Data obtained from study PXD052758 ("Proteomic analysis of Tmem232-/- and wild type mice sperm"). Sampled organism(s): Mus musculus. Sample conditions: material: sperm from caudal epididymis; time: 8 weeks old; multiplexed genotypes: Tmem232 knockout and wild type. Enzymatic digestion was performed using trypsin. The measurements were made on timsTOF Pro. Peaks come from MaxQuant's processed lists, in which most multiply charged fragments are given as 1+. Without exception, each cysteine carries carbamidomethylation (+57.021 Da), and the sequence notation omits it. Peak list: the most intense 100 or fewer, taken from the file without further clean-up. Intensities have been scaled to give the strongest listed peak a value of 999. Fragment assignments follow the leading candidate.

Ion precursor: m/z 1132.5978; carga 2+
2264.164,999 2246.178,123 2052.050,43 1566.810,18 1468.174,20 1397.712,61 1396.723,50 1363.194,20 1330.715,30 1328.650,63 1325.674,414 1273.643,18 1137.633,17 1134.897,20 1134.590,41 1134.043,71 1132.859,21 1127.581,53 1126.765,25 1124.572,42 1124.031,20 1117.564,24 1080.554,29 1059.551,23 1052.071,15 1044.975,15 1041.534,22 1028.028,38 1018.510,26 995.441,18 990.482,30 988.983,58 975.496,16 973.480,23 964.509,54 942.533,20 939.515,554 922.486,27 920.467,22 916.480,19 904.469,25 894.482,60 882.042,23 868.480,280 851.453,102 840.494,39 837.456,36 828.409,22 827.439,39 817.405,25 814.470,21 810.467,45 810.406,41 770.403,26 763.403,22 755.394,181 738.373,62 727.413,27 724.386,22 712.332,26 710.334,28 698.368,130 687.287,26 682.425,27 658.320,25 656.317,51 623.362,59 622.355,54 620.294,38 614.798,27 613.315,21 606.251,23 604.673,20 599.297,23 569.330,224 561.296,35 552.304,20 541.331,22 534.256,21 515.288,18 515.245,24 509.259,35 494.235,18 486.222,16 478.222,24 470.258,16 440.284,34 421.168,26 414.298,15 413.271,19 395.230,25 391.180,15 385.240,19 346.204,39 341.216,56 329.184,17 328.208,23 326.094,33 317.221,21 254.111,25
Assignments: y3 = 346.204 | y5 = 622.355 | y8 = 964.509 | y9 = 1127.581 | y11 = 1325.674 | y12 = 1396.723 | y14 = 1566.810 | y18 = 2052.050 | b4 = 440.284 | b5 = 569.330 | b6 = 698.368 | b7 = 755.394 | b8 = 868.480 | b9 = 939.515 | b11 = 1137.633 | y3-NH3 = 329.184 | b5-NH3 = 552.304 | b7-NH3 = 738.373 | b8-NH3 = 851.453 | b9-NH3 = 922.486 | a5 = 541.331 | int NLEE = 486.222
Likeliest peptide: LVNLEEGLAPTYQDVLYQAK (near certain)
Molecular formula: C103H162N24O33 | Calculated mass: 2263.1736 Da | Error: +3.3 ppm | Share of listed intensity explained: 42% | Cleavages seen: 11 of 19 | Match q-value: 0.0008 | Neutral mass: 2263.181 Da | Order not shown by the fragments: L1-V2, N3-L4, P10-T11, Q13-V15, L16-Y17, Q18-K20